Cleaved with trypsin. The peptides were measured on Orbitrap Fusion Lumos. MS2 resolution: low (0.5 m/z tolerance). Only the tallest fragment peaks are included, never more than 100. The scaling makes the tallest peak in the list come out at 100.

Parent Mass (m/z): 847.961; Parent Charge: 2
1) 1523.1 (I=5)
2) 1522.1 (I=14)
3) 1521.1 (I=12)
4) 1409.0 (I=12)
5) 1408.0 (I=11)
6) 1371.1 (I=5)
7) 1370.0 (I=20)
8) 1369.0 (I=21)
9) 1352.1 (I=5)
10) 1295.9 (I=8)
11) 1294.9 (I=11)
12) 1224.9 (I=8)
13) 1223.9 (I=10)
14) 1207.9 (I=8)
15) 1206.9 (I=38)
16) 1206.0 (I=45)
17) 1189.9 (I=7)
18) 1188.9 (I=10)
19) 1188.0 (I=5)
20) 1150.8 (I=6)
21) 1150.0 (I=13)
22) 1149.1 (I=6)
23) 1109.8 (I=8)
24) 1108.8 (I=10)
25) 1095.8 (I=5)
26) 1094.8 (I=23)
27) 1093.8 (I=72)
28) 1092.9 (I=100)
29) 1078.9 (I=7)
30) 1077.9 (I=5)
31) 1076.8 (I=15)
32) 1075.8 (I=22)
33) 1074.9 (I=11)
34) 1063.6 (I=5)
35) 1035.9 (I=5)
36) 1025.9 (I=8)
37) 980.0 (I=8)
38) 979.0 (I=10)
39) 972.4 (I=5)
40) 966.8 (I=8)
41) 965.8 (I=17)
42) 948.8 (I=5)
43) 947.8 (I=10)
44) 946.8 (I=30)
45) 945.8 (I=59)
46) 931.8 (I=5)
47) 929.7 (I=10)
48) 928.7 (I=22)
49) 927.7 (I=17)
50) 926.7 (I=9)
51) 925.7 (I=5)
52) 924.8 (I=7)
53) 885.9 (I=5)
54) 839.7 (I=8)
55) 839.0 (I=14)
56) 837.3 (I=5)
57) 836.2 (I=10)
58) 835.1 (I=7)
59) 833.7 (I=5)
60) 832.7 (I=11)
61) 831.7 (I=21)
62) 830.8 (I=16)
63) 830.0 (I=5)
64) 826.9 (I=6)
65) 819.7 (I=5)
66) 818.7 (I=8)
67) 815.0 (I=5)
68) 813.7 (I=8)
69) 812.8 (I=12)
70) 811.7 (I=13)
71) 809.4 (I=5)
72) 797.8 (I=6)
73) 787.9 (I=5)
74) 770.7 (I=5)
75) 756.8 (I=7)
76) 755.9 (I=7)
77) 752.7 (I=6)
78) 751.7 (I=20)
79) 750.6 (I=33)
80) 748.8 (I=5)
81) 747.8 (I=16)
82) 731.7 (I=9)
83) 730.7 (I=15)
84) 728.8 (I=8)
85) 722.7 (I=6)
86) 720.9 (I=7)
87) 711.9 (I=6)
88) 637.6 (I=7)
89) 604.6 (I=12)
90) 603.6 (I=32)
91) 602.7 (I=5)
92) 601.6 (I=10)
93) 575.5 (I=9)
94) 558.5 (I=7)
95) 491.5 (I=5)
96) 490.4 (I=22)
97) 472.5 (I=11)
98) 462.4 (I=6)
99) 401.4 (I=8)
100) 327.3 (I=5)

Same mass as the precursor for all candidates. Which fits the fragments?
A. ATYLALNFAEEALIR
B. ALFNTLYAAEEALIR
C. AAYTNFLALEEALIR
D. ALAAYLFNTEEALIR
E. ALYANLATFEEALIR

The answer is ALAAYLFNTEEALIR, option D. b and y ions that find a matching peak: 14 for A, 14 for B, 11 for C, 21 for D and 13 for E.

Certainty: almost certain
Peaks accounted for: {"y3+": 401.4, "y5+": 601.6, "y6+": 730.7, "y7+": 831.7, "y8+": 945.8, "y9+": 1092.9, "y10+": 1206.0, "y11+": 1369.0, "b4+": 327.3, "b5+": 490.4, "b6+": 603.6, "b7+": 750.6, "b9+": 965.8, "b11+": 1223.9, "b12+": 1294.9, "b13+": 1408.0, "b14+": 1521.1, "y8-H2O+": 927.7, "y8-NH3+": 928.7, "y9-NH3+": 1075.8, "a5+": 462.4, "a6+": 575.5, "a7+": 722.7, "b5-H2O+ or y4+": 472.5, "precursor-H2O++": 839.0, "b5+ iso1": 491.5, "y5+ iso1": 602.7, "b6+ iso1": 604.6, "y6+ iso1": 731.7, "b7+ iso1": 751.7, "y7+ iso1": 832.7, "y8-NH3+ iso1": 929.7, "y8+ iso1": 946.8, "b9+ iso1": 966.8, "y9+ iso1": 1093.8, "y10+ iso1": 1206.9, "b11+ iso1": 1224.9, "b12+ iso1": 1295.9, "y11+ iso1": 1370.0, "b13+ iso1": 1409.0, "b14+ iso1": 1522.1}